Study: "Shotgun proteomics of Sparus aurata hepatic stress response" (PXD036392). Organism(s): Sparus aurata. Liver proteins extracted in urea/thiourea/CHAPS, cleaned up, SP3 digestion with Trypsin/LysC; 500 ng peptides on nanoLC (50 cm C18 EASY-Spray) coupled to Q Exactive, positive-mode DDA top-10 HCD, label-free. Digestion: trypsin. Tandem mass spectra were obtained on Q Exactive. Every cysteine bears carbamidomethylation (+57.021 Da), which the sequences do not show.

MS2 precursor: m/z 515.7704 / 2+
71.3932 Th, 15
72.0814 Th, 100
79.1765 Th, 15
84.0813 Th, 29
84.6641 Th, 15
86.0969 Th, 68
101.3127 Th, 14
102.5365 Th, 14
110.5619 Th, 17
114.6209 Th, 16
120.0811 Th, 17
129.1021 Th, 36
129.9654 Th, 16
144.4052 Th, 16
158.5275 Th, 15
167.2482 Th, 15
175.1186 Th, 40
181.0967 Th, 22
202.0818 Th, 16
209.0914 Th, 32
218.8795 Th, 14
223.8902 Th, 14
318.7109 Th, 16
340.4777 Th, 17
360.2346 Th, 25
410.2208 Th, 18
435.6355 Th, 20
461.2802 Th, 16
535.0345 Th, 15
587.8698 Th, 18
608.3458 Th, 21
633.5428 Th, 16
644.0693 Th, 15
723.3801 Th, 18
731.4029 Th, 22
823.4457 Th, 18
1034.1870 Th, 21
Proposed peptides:
#1 (pyro)-QPVDFTGKR [very high]
PTMs: cyclisation to pyroglutamate on the N-terminus | Formula: C46H71N13O14 | Mass error: +1.8 ppm | Intensity explained: 38% | Backbone bonds with an ion: 6 of 8 | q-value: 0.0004 | Protein: Protein disulfide-isomerase (LOC115582785, A0A671XCS0) | Species: Sparus aurata | Residues whose order the peaks leave open: Q1-P2, G7-K8
Fragment matches:
72.0814,Imm-V
84.0813,Imm-K-17
120.0811,Imm-F
175.1186,y1
181.0967,a2
209.0914,b2
360.2346,y3
461.2802,y4
608.3458,y5
723.3801,y6